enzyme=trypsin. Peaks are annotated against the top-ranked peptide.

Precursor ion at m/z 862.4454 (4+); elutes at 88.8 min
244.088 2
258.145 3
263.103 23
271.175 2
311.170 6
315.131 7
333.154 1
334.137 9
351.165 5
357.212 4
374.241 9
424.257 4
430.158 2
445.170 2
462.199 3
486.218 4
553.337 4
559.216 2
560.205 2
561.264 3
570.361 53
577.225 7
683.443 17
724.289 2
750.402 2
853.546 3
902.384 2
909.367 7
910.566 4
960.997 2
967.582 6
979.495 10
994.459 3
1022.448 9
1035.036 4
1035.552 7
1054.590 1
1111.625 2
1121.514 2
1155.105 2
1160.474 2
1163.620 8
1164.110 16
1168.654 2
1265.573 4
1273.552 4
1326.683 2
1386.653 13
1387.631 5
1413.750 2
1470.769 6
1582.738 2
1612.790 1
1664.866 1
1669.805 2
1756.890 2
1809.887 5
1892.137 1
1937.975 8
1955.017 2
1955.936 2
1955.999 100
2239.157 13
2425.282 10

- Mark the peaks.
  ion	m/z
y22	1955.999
y5	570.361
b2	263.103
y6	683.443
y25	2239.157
y27	2425.282
b3	334.137
y3	374.241
b10	1022.448
y26++	1163.620
y22-H2O	1937.975
b9	909.367
b5	577.225
int PVN	311.170
y10	967.582
y17	1470.769
y3-NH3	357.212
y9	910.566
y23++	1035.036
b13	1265.573
y5-NH3	553.337
int PGHGH	486.218
b4	462.199
y8	853.546
a10	994.459
int SGL	258.145
y30++	1326.683
b6	724.289
y12	1111.625
b11	1121.514
b4-NH3	445.170
y13	1168.654
b5-H2O	559.216
y16	1413.750
y26-NH3++	1155.105
b5-NH3	560.205
y19	1664.866
int FAGG	333.154

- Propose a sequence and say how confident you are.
  1) FDAQDFAGGLVSGLIPGHGHGSGTGGSGGGLLPVNLK (99%)